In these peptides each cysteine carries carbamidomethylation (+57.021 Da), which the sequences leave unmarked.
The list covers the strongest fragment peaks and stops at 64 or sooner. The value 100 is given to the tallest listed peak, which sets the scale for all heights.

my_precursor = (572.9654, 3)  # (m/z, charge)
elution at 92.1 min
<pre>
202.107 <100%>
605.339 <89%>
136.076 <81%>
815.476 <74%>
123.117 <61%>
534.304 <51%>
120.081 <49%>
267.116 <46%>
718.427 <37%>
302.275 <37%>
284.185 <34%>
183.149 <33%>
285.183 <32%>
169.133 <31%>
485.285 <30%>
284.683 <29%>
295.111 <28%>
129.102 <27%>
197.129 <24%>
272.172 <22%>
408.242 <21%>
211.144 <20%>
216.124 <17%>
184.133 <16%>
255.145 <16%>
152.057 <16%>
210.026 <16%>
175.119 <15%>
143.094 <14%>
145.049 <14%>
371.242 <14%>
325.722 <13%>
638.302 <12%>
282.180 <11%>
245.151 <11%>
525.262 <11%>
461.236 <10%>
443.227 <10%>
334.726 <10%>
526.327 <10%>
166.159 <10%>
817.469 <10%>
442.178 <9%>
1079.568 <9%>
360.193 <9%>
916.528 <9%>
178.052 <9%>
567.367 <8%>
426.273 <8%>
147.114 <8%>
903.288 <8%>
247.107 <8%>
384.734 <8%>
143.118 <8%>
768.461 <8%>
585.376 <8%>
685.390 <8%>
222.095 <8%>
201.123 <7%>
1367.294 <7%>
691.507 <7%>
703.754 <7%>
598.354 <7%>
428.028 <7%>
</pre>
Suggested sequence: MYFPVYTPLAYVPR (high, 99%)
Mods: none | Mass error: -0.1 ppm | Bond coverage: 11 of 13 | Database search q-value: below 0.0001 | Observed mass: 1715.874 Da | Order taken from the database: M1-Y2, P4-V5
Fragment matches:
<pre>
202.107 <100%> ?
605.339 <89%> y5
136.076 <81%> immonium Y
815.476 <74%> y7
123.117 <61%> ?
534.304 <51%> y4
120.081 <49%> immonium F
267.116 <46%> a2
718.427 <37%> y6
302.275 <37%> ?
284.185 <34%> ?
183.149 <33%> internal PL-28
285.183 <32%> ?
169.133 <31%> internal PV-28
485.285 <30%> ?
284.683 <29%> ?
295.111 <28%> b2
129.102 <27%> ?
197.129 <24%> internal PV
272.172 <22%> y2
408.242 <21%> y7(2+)
211.144 <20%> internal PL
216.124 <17%> ?
184.133 <16%> ?
255.145 <16%> y2-17
152.057 <16%> ?
210.026 <16%> ?
175.119 <15%> y1
143.094 <14%> ?
145.049 <14%> ?
371.242 <14%> y3
325.722 <13%> ?
638.302 <12%> b5
282.180 <11%> internal PLA
245.151 <11%> ?
525.262 <11%> ?
461.236 <10%> internal PVYT
443.227 <10%> ?
334.726 <10%> ?
526.327 <10%> ?
166.159 <10%> ?
817.469 <10%> ?
442.178 <9%> b3
1079.568 <9%> ?
360.193 <9%> internal PVY
916.528 <9%> y8
178.052 <9%> ?
567.367 <8%> ?
426.273 <8%> ?
147.114 <8%> ?
903.288 <8%> ?
247.107 <8%> ?
384.734 <8%> ?
143.118 <8%> ?
768.461 <8%> ?
585.376 <8%> ?
685.390 <8%> ?
222.095 <8%> ?
201.123 <7%> ?
1367.294 <7%> ?
691.507 <7%> ?
703.754 <7%> ?
598.354 <7%> ?
428.028 <7%> ?
</pre>

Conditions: Species sampled: Ectocarpus siliculosus. Experimental condition: strain: Ec32; material: histones from isolated nuclei; extract: acid-extracted histones, SDS-PAGE gel band, protease digest. Digestion of the proteins employed trypsin. Acquisition: HCD on Q Exactive HF-X.